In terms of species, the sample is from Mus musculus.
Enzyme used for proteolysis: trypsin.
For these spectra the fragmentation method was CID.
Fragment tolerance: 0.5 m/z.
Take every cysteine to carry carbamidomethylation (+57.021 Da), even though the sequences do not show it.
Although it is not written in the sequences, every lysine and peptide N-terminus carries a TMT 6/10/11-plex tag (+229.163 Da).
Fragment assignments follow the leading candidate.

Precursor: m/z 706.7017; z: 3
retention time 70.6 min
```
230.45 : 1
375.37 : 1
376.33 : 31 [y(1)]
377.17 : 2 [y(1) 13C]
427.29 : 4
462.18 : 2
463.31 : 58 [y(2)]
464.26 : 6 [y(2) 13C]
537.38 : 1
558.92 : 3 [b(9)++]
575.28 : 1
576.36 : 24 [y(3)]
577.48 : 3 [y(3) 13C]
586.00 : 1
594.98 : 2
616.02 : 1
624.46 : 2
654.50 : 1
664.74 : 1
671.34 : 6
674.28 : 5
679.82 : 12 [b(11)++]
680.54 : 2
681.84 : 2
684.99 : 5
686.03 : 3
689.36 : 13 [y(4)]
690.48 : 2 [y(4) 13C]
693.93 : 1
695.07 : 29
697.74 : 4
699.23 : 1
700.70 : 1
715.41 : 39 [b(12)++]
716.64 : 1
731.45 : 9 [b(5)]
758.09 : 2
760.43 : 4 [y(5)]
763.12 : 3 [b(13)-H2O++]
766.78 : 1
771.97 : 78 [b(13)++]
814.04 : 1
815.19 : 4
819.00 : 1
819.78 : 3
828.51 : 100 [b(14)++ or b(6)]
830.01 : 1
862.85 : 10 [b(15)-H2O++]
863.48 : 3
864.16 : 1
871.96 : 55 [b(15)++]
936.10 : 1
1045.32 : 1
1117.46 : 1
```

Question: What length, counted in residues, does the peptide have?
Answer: 16 amino acid residues.

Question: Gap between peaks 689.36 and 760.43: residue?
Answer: They sit 71.07 apart, and that matches alanine (A) (residue mass 71.04).

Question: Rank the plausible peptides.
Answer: AEGEDPGCANQALISK [confident]

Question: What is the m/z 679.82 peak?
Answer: It is b(11)++ at m/z 679.82: the first 11 residues (AEGEDPGCANQ), charge 2+.